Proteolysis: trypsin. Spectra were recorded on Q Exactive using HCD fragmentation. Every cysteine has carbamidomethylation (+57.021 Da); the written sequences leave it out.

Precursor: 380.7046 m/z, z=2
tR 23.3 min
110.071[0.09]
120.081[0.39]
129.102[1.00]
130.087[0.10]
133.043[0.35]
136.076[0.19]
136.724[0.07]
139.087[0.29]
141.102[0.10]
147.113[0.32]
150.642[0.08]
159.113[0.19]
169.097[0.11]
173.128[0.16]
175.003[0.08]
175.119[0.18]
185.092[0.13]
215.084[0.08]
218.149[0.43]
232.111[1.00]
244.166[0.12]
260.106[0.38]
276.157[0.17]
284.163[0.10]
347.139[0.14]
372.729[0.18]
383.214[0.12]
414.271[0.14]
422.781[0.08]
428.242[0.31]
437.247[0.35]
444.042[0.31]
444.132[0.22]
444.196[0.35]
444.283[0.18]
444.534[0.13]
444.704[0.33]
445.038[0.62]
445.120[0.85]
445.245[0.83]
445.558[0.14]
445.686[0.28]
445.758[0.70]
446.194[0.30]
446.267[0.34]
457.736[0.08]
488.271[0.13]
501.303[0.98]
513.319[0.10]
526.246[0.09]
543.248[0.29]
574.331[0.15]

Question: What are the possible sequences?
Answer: CVSPVKA
Certainty: strong, 90%
Close rivals: none found

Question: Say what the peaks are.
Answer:
y2: 218.149
y4: 414.271
y5: 501.303
b2: 260.106
b3: 347.139
b4: 444.196
a1: 133.043
a2: 232.111
internal VSP: 284.163